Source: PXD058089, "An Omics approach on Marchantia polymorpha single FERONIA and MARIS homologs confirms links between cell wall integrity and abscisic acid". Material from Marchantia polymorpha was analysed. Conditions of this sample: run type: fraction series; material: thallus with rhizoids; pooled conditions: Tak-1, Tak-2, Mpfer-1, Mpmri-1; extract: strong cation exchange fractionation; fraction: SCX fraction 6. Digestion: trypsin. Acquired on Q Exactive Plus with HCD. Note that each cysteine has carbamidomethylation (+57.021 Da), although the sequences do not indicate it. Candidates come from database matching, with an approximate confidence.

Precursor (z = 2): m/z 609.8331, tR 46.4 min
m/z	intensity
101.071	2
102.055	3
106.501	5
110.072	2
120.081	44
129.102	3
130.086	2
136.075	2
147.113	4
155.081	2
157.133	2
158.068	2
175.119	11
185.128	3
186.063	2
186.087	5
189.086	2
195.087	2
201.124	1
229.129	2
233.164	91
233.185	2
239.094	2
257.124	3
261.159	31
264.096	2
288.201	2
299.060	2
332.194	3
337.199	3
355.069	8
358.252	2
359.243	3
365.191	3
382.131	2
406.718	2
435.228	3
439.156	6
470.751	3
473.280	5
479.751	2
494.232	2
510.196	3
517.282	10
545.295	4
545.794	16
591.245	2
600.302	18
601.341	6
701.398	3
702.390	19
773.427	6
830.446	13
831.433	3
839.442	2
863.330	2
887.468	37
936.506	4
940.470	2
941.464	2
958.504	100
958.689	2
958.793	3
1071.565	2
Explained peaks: y1 +R at 175.119 | y2 +I at 288.201 | y3 +A at 359.243 | y4 +N at 473.280 | y5 +Q at 601.341 | y6 +T at 702.390 | y7 +A at 773.427 | y8 +G at 830.446 | y9 +G at 887.468 | y10 +A at 958.504 | y10++ at 479.751 | b2 +FI at 261.159 | b3 +A at 332.194 | b6 +GGA at 517.282 | y8-H2O++ at 406.718 | y9-H2O++ at 435.228 | y10-NH3 at 941.464 | y10-H2O++ at 470.751 | b7-H2O at 600.302 | a2 at 233.164 | int IA-CO at 157.133 | int IA at 185.128 | int NA at 186.087 | int AGGA at 257.124 | imm(Q) at 101.071 | imm(F) at 120.081
Possible identities:
  FIAGGATQNAIR (almost certain)
Modified residues: none
Chemical formula: C53H87N17O16
Calculated monoisotopic mass: 1217.6517 Da
Precursor error: -0.0 ppm
Cleavages seen: 10 of 11
Neutral mass: 1217.652 Da
Stretches of unproven order: F1-I2